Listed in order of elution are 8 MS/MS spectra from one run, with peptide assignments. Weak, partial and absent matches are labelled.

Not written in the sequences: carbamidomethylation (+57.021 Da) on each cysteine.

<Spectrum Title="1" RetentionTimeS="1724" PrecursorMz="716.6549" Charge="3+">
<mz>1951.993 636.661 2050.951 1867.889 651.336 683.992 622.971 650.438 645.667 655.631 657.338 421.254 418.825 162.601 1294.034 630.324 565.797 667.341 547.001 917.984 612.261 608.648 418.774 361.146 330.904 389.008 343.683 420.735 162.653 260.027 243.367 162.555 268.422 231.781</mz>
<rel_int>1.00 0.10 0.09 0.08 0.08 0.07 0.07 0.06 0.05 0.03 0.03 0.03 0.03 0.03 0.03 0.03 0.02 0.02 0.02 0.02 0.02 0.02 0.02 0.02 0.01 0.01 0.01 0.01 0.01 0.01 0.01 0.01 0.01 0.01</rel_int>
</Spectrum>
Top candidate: IS[Phospho]PSRTS[Phospho]ESSDRLQPATR - doubtful; or IS[Phospho]PS[Phospho]RTSESSDRLQPATR - doubtful; or IS[Phospho]PSRT[Phospho]SESSDRLQPATR - doubtful
The doubt is over which residue is modified.
Precursor neutral mass: 2146.943 Da
Identified fragments, taking the likeliest candidate:
| m/z | ion |
|---|---|
| 421.254 | y7^2+ |
| 565.797 | y10^2+ |
| 630.324 | y11^2+ |
| 683.992 | precursor-H3PO4^3+ |
| 1867.889 | y16 |

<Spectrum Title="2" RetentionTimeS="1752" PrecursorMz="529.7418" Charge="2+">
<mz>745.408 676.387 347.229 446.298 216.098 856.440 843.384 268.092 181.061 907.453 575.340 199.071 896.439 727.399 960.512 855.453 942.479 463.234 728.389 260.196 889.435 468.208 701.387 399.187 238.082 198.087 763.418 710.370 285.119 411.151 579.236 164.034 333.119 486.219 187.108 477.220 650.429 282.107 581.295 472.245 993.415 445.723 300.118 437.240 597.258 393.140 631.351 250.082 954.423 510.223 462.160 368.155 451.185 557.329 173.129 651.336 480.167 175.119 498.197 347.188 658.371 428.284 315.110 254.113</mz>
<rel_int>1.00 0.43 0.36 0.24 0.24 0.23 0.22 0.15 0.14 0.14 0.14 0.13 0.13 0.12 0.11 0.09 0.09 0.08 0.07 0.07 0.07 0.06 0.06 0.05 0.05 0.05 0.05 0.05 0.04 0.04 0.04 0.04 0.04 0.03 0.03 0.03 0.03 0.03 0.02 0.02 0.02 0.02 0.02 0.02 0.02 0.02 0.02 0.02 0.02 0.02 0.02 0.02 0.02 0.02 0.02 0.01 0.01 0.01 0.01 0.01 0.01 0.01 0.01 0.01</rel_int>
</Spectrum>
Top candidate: SQS[Phospho]TEVSIK - confident
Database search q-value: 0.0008
Protein: Uncharacterized protein LOC113116427 (LOC113116427, A0A6P6R3P4)
Position in protein: 394-402
Precursor neutral mass: 1057.469 Da
Identified fragments:
| m/z | ion |
|---|---|
| 187.108 | internal VS |
| 198.087 | b2-H2O |
| 199.071 | b2-NH3 |
| 216.098 | b2 |
| 260.196 | y2 |
| 285.119 | b3-H3PO4 |
| 347.229 | y3 |
| 428.284 | y4-H2O |
| 437.240 | y8-H3PO4^2+ |
| 446.298 | y4 |
| 477.220 | y8-H2O^2+ |
| 557.329 | y5-H2O |
| 575.340 | y5 |
| 658.371 | y6-H2O |
| 676.387 | y6 |
| 745.408 | y7-H3PO4 |
| 843.384 | y7 |
| 954.423 | y8-NH3 |

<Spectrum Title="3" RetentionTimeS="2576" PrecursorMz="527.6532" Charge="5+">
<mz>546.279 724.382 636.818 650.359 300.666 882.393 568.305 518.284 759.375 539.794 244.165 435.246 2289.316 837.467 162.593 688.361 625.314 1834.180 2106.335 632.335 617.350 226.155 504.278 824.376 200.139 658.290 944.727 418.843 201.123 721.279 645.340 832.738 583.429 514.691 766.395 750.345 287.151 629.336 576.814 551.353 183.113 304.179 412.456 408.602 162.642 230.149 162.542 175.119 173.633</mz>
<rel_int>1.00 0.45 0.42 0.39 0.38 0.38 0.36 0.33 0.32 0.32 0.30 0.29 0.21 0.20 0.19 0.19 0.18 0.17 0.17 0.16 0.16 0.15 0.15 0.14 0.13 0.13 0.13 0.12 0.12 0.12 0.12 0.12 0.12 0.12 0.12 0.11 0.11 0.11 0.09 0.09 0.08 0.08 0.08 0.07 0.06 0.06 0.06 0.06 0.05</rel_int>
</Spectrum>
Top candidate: FRGGQVNLDMEDHRDEDFTKPK - fairly confident
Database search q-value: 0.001
Protein: NSFL1 cofactor p47 (LOC113094687, A0A6P6P5T9)
Position in protein: 225-246
Precursor neutral mass: 2633.230 Da
Identified fragments:
| m/z | ion |
|---|---|
| 226.155 | y2-H2O |
| 244.165 | y2 |
| 287.151 | b2-NH3 |
| 304.179 | b2 |
| 518.284 | a5 |
| 546.279 | b5 |
| 617.350 | a6 |
| 636.818 | y10^2+ |
| 645.340 | b6 |
| 750.345 | b13^2+ |
| 759.375 | b7 |
| 824.376 | y13^2+ |

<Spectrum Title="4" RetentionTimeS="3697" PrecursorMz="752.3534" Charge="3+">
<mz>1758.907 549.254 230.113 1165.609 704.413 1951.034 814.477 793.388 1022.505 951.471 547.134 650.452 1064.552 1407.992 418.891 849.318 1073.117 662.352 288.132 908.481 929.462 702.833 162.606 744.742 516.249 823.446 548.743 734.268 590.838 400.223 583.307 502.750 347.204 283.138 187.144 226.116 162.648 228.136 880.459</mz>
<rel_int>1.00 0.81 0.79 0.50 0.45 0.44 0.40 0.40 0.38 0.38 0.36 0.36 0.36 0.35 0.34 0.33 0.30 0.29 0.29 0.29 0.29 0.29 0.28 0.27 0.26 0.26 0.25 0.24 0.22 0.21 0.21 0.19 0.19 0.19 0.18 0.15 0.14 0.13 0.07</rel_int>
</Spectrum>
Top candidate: M[Oxidation]DKNNDDQITLEEFKEAAK - fairly confident
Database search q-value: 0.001
Protein: Visinin-like protein 1 (vsnl1a, A0A6P6RMG0)
Position in protein: 158-176
Precursor neutral mass: 2254.038 Da
Identified fragments:
| m/z | ion |
|---|---|
| 347.204 | y6^2+ |
| 400.223 | y4-H2O |
| 583.307 | y10^2+ |
| 734.268 | b6 |
| 849.318 | b7 |
| 951.471 | y8 |
| 1064.552 | y9 |
| 1165.609 | y10 |

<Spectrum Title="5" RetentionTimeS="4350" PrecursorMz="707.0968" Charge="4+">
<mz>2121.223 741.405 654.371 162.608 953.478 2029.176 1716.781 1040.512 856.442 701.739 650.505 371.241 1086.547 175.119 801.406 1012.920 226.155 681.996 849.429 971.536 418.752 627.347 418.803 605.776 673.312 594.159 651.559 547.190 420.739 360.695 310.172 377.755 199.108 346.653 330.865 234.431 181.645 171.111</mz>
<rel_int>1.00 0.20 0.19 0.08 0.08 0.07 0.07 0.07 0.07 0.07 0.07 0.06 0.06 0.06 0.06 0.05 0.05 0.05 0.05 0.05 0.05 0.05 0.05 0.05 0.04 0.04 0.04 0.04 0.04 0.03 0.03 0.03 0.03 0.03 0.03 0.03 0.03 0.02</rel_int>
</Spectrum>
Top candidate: KPTPLKPGSPYSIHS[Phospho]DSPDSPWPVR - doubtful; or KPTPLKPGS[Phospho]PYSIHSDSPDSPWPVR - doubtful; or KPTPLKPGSPYSIHSDS[Phospho]PDSPWPVR - doubtful; or KPT[Phospho]PLKPGSPYSIHSDSPDSPWPVR - doubtful
The doubt is over which residue is modified.
Precursor neutral mass: 2824.358 Da
Identified fragments, taking the likeliest candidate:
| m/z | ion |
|---|---|
| 175.119 | y1 |
| 226.155 | b2 |
| 310.172 | b3-NH3 |
| 371.241 | y3 |
| 627.347 | b12^2+ |
| 654.371 | y5 |
| 741.405 | y6 |
| 856.442 | y7 |
| 953.478 | y8 |
| 1040.512 | y9 |

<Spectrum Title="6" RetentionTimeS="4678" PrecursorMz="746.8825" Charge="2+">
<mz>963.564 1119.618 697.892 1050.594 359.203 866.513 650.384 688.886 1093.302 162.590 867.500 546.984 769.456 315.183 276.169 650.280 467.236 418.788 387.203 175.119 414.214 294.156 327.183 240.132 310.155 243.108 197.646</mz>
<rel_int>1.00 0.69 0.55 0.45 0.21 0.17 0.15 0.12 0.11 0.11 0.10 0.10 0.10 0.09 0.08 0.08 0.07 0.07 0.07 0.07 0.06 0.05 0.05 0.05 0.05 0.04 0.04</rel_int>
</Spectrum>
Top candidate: KFSS[Phospho]PPPLSIPSR - tentative; or KFS[Phospho]SPPPLSIPSR - tentative
The doubt is over which residue is modified.
Precursor neutral mass: 1491.750 Da
Identified fragments, taking the likeliest candidate:
| m/z | ion |
|---|---|
| 175.119 | y1 |
| 276.169 | b2 |
| 359.203 | y3 |
| 697.892 | precursor-H3PO4^2+ |
| 769.456 | y7 |
| 866.513 | y8 |
| 963.564 | y9 |
| 1119.618 | y11-H3PO4 |

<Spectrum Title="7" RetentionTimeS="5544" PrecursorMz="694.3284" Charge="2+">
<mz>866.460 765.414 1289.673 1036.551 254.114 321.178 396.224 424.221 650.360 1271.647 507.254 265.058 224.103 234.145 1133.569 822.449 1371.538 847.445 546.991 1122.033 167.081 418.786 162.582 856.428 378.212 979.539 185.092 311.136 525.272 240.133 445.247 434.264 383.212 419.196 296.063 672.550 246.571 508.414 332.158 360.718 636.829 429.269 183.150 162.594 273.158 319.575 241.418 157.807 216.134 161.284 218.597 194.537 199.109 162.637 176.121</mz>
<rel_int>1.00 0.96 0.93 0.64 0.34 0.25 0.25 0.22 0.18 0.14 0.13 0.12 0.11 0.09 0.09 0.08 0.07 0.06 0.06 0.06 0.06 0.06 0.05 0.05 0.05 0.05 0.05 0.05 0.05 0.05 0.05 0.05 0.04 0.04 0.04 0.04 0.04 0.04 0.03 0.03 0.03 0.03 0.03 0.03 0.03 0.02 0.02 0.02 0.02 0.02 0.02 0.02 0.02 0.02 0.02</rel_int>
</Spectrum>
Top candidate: S[Phospho]PSGITPSFISSK - confident
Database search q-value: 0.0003
Protein: APC membrane recruitment protein 2-like (LOC113110063, A0A6P6Q8G9)
Position in protein: 631-643
Precursor neutral mass: 1386.642 Da
Identified fragments:
| m/z | ion |
|---|---|
| 167.081 | b2-H3PO4 |
| 185.092 | internal PS |
| 199.109 | internal TP |
| 216.134 | y2-H2O |
| 234.145 | y2 |
| 254.114 | b3-H3PO4 |
| 265.058 | b2 |
| 311.136 | b4-H3PO4 |
| 321.178 | y3 |
| 332.158 | internal PSF |
| 383.212 | y7^2+ |
| 424.221 | b5-H3PO4 |
| 434.264 | y4 |
| 445.247 | internal PSFI |
| 525.272 | b6-H3PO4 |
| 650.360 | y6-H2O |
| 765.414 | y7 |
| 856.428 | b9-H3PO4 |
| 866.460 | y8 |
| 979.539 | y9 |
| 1036.551 | y10 |

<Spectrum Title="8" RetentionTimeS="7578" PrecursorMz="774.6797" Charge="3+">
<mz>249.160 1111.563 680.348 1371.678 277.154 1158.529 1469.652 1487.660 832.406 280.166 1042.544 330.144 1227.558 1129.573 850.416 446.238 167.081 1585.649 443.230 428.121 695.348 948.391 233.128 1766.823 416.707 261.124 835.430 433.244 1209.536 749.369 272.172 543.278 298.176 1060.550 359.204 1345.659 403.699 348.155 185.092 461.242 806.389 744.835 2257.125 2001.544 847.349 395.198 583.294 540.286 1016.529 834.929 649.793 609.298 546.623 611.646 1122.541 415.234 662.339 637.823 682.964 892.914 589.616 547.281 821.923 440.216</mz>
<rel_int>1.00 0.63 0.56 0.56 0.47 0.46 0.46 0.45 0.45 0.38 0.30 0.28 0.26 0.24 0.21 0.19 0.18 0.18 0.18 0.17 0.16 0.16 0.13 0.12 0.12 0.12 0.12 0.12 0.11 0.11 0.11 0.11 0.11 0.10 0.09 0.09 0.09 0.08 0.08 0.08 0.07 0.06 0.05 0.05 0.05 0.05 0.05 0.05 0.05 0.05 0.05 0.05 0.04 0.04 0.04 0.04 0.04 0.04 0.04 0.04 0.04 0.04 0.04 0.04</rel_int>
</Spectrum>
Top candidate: YIYPSLPYS[Phospho]PITS[Phospho]PHSSPR - fairly confident
Precursor neutral mass: 2321.017 Da
Identified fragments:
| m/z | ion |
|---|---|
| 167.081 | internal PS-H2O |
| 185.092 | internal PS |
| 233.128 | internal YP-CO |
| 249.160 | a2 |
| 261.124 | internal YP |
| 272.172 | y2 |
| 277.154 | b2 |
| 280.166 | internal PSL-H2O |
| 298.176 | internal PSL |
| 330.144 | internal YPS-H2O |
| 348.155 | internal YPS |
| 359.204 | y3 |
| 428.121 | internal PYS[Phospho] |
| 440.216 | b3 |
| 446.238 | y4 |
| 461.242 | internal IYPS |
| 583.294 | y5 |
| 662.339 | y6-H2O |
| 680.348 | y6 |
| 749.369 | y7-H3PO4 |
| 847.349 | y7 |
| 850.416 | y8-H3PO4 |
| 892.914 | y16-H3PO4^2+ |
| 948.391 | y8 |
| 1060.550 | y10-H3PO4 |
| 1158.529 | y10 |
| 1227.558 | y11-H3PO4 |
| 1487.660 | y13-H3PO4 |
| 1585.649 | y13 |

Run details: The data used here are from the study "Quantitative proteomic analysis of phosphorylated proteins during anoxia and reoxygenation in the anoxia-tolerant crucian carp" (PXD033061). The sample was prepared from Carassius carassius. Conditions of this sample: material: brain; extract: phosphopeptides (TiO2 enrichment). Proteins were digested with trypsin. Mass spectrometer: Q Exactive.